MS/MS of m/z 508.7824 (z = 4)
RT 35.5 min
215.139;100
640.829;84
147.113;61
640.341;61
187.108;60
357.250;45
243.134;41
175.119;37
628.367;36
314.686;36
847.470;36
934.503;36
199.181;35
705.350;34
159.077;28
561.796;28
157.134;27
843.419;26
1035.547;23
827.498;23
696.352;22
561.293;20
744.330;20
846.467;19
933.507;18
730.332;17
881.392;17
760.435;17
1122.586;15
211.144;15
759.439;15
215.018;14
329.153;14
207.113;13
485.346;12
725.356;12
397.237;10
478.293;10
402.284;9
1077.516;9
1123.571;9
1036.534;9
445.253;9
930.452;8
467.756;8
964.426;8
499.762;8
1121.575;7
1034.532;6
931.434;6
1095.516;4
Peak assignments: 147.113: y1; 357.250: y3; 485.346: y4; 827.498: y7; 397.237: y10^3; 640.341: y16^3; 843.419: b7; 930.452: b8; 1077.516: b9; 934.503: b16-H2O^2; 199.181: a2
Rank 1: IIREESDSFKENVKPIK
Confidence: almost certain, 99%
Elemental formula: C90H150N24O29 | Monoisotopic mass: 2031.1001 Da | Bonds covered: 8 of 16 | From protein: Remodeling and spacing factor 1 (Rsf1, E9PWW9) | Position in protein: 312-328 | Order not shown by the fragments: I2-D7, E11-V13, P15-I16
Probable co-eluting peptide: LESASTSSLEDRVK, 3+, precursor 507.93. Ions: 243.134: b2; 402.284: y3; 759.439: y6; 846.467: y7; 1121.575: y10

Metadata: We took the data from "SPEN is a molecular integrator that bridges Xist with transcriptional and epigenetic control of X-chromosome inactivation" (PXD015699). Species of origin: Mus musculus. The sample: material: nuclear extract; extract: GFP-trap immunoprecipitate. The digestion used trypsin. How were the spectra acquired? On Q Exactive HF-X, using HCD.